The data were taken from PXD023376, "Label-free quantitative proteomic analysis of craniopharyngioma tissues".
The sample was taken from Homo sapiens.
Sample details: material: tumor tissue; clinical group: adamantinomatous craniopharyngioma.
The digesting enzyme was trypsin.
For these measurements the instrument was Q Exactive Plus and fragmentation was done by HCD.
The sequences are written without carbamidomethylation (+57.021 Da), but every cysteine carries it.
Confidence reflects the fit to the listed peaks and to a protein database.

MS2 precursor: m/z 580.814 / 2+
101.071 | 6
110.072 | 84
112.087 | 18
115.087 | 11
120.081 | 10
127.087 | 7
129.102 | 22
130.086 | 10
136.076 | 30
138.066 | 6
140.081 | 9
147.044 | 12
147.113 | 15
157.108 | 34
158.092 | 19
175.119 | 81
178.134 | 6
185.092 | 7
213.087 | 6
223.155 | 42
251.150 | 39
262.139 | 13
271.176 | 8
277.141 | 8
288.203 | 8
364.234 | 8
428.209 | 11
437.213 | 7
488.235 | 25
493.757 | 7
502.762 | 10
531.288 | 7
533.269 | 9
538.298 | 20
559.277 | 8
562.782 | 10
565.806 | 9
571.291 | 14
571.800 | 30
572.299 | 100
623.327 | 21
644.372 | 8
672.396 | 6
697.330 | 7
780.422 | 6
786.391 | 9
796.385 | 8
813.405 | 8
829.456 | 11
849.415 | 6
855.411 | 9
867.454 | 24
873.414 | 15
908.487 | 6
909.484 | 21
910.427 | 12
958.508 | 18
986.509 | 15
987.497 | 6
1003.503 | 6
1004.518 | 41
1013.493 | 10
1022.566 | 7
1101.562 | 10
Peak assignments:
175.119  y1
288.203  y2
538.298  y4
780.422  y6
867.454  y7
1004.518  y8
502.762  y8^2
623.327  b5
786.391  b6
873.414  b7
437.213  b7^2
986.509  b8
493.757  b8^2
157.108  y1-H2O
158.092  y1-NH3
271.176  y2-NH3
987.497  y8-NH3
277.141  b2-NH3
855.411  b7-H2O
428.209  b7-H2O^2
958.508  a8
571.800  p-H2O^2
572.299  p-NH3^2
110.072  imm(H)
112.087  imm(R-NH3)
136.076  imm(Y)
Proposed sequence: RHSLEYSLR
Confidence: near certain
Also possible: nothing close
Calculated monoisotopic mass: 1159.6098 Da; Protein match: Limbic system-associated membrane protein (LSAMP, Q13449); Position in protein: 89-97; Protein's organism: Homo sapiens